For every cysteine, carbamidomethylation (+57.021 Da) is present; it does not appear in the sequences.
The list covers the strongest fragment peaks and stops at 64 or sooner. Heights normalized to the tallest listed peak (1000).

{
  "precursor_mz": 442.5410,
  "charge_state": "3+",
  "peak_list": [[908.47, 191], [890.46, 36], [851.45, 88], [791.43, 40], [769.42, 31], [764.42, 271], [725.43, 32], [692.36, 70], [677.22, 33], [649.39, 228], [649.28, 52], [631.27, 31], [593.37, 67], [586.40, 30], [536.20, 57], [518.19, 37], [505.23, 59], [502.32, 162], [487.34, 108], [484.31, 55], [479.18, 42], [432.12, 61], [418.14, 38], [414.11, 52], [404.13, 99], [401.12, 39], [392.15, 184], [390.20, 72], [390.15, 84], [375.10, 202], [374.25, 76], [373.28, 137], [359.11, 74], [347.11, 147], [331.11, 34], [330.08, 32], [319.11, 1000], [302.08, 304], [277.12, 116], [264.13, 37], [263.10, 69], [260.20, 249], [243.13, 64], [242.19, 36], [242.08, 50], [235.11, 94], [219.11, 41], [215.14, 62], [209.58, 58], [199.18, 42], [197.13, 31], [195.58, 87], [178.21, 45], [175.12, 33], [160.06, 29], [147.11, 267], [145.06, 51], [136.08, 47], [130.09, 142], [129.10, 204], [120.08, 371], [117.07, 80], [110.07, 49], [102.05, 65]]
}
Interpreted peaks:
147.11	y1
260.20	y2
502.32	y4
649.39	y5
764.42	y6
851.45	y7
677.22	b6
129.10	y1-H2O
130.09	y1-NH3
242.19	y2-H2O
484.31	y4-H2O
390.20	internal FIE
505.23	internal N(+0.98)FIE
102.05	imm. E
120.08	imm. F
ID: (+42.01)-ETN(+0.98)SSN(+0.98)FIEIK (probable); alternatively (+42.01)-ETN(+0.98)SSN(+0.98)FEIIK (outside chance)
The order of two neighbouring residues is in doubt.
Share of listed intensity explained: 34%
Cleavages seen: 6 of 10
Measured neutral mass: 1324.601 Da

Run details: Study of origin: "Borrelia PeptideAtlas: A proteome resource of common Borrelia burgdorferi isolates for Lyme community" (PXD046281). Source species: Borreliella burgdorferi. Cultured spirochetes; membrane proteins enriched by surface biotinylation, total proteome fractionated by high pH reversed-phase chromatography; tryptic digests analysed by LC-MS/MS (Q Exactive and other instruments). Sample details: run type: fraction series; strain: B31-5A4; extract: total proteome, high pH reversed-phase fractionation; fraction: fraction 8.